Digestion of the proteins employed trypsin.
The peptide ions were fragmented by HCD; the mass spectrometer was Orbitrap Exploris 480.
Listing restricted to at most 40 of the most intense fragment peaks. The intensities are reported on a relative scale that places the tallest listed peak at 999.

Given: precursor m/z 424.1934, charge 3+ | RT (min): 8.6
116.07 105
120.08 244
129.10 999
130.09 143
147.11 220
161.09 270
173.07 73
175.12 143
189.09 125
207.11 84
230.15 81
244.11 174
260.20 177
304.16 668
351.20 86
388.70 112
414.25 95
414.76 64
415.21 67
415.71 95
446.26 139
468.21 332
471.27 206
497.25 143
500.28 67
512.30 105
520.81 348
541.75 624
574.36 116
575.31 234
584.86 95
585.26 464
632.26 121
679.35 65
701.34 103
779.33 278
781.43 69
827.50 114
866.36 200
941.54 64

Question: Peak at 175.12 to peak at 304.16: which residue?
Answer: gap=129.04; residue=glutamate (E); residue mass=129.04

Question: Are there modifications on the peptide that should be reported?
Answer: No, none to report.

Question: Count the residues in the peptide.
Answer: Its length is 11 residues.

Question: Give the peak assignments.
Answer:
y1+ +R: 175.12
y2+ +E: 304.16
y8++: 468.21
y9++ +F: 541.75
y10++ +S: 585.26
b2+ +TS: 189.09
a2+: 161.09
imm(F): 120.08

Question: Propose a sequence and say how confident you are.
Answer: TSFSGRDTDER - secure
Apparently also in the isolation window: TKVNGPVKGELK (3+), giving y1+ 147.11, b2+ 230.15, y2+ 260.20, y4+ 446.26, b5+ 500.28, y5+ 574.36, y8+ 827.50, y9+ 941.54